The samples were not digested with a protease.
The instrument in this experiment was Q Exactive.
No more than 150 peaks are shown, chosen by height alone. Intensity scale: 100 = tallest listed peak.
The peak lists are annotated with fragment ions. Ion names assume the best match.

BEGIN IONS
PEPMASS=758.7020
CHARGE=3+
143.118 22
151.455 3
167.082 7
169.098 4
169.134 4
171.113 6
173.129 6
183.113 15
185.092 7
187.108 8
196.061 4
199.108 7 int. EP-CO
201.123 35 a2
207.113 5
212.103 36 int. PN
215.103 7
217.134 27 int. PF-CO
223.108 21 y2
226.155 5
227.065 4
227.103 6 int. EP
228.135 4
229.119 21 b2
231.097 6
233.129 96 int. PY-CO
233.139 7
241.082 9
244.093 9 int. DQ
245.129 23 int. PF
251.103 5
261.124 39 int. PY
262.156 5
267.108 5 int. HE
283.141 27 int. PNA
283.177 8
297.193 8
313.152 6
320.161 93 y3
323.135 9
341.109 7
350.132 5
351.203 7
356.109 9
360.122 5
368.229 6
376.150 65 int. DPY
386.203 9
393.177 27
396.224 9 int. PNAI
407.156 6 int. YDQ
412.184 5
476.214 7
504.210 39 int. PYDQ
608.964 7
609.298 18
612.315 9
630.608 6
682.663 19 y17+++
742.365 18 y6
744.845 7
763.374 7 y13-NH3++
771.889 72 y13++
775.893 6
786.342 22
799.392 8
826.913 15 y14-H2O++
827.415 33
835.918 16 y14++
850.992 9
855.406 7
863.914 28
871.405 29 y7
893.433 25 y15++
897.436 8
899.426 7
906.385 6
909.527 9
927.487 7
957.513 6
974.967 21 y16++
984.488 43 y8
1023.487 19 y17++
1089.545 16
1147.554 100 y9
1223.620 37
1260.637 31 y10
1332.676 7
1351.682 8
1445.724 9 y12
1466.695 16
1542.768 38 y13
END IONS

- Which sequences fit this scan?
  IDPYDQPNAIYIERHEPFG (prob. 99%)